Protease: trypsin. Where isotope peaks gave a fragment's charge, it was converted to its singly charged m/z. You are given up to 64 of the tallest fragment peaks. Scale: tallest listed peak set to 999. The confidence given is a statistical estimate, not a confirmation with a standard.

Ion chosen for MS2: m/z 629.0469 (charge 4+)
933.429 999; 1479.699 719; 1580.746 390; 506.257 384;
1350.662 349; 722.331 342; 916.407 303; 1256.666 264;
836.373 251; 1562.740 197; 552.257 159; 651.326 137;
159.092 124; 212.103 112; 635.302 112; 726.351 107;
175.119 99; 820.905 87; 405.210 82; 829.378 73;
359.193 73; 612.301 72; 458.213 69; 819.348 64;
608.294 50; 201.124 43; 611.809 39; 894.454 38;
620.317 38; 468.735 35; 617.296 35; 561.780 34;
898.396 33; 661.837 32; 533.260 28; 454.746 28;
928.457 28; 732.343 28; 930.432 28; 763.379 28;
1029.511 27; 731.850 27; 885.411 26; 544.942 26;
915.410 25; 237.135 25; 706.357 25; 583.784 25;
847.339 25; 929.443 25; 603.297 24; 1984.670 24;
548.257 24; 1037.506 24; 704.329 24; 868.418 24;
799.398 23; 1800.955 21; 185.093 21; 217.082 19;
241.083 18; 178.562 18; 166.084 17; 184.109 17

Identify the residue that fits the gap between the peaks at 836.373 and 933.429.
The residue matching the gap of 97.056 is proline (P), residue mass 97.053.

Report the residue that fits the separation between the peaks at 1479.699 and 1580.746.
A residue mass of 101.048, that of threonine (T), matches the observed gap of 101.047.

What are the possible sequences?
#1 DLWHVSRPSGSQETPNSETTER | 99%

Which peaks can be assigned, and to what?
159.092 imm W, 175.119 y1, 184.109 internal PN-28, 185.093 internal PS, 201.124 a2, 212.103 internal PN, 217.082 internal SE, 237.135 internal HV, 405.210 y3, 458.213 y8-18^2, 506.257 y4, 552.257 b4, 611.809 b11^2, 635.302 y5, 651.326 b5, 722.331 y6, 819.348 y7-17, 836.373 y7, 894.454 b7, 915.410 y8-18, 916.407 y8-17, 933.429 y8, 1350.662 b12, 1479.699 b13, 1562.740 b14-18, 1580.746 b14

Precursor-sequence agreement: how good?
Expected m/z 629.0467; deviation +0.3 ppm.

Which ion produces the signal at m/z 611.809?
Assignment for m/z 611.809: b11^2, i.e. the first 11 residues (DLWHVSRPSGS), charge 2+.

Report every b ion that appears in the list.
b4, b5, b7, b11, b12, b13 and b14.